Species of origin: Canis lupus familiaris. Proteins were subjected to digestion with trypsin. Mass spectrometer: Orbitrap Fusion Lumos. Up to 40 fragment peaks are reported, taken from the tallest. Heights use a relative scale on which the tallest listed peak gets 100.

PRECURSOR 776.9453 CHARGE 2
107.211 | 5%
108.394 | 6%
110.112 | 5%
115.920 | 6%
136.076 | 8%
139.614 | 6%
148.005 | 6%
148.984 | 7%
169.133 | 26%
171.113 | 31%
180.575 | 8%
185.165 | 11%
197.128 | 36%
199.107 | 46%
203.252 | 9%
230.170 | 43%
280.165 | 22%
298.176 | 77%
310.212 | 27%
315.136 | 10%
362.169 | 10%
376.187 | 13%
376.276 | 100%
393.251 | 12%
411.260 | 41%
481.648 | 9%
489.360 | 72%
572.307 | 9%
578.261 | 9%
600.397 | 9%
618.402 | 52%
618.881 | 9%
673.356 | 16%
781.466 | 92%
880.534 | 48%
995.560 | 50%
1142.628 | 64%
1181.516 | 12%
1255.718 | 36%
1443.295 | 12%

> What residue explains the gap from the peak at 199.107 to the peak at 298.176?
The distance between the peaks is 99.069, which fits the residue mass of valine (V), 99.068.

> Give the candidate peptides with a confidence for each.
TPVLFDVYEIK(tmt) (confidence 99%)

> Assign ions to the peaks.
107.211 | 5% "n/a"
108.394 | 6% "n/a"
110.112 | 5% "n/a"
115.920 | 6% "n/a"
136.076 | 8% "imm Y"
139.614 | 6% "n/a"
148.005 | 6% "n/a"
148.984 | 7% "n/a"
169.133 | 26% "PV-CO internal"
171.113 | 31% "a2"
180.575 | 8% "n/a"
185.165 | 11% "n/a"
197.128 | 36% "PV internal"
199.107 | 46% "b2"
203.252 | 9% "n/a"
230.170 | 43% "intact tag"
280.165 | 22% "b3-H2O"
298.176 | 77% "b3"
310.212 | 27% "PVL internal"
315.136 | 10% "n/a"
362.169 | 10% "FDV internal"
376.187 | 13% "LFD internal"
376.276 | 100% "y1"
393.251 | 12% "b4-H2O"
411.260 | 41% "b4"
481.648 | 9% "n/a"
489.360 | 72% "y2"
572.307 | 9% "PVLFD internal"
578.261 | 9% "n/a"
600.397 | 9% "y3-H2O"
618.402 | 52% "y3"
618.881 | 9% "n/a"
673.356 | 16% "b6"
781.466 | 92% "y4"
880.534 | 48% "y5"
995.560 | 50% "y6"
1142.628 | 64% "y7"
1181.516 | 12% "n/a"
1255.718 | 36% "y8"
1443.295 | 12% "n/a"

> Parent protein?
Annexin (A0A8C0TV50), residues 615 to 625; the same sequence is also encoded elsewhere (other genes: 9).

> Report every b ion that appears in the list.
b2, b3, b4 and b6.

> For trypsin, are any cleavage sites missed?
Zero missed sites.